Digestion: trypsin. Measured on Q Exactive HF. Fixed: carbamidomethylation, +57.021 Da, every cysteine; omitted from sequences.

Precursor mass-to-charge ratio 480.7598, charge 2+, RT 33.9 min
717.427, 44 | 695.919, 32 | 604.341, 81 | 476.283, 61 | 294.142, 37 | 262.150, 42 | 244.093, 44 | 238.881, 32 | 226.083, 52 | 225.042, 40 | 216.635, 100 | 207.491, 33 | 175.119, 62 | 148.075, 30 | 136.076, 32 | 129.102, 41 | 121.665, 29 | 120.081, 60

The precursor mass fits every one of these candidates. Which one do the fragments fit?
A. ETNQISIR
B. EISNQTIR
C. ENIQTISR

C.

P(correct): 99%
Ion assignments: 175.119 y1, 262.150 y2, 476.283 y4, 604.341 y5, 717.427 y6, 244.093 b2, 226.083 b2-H2O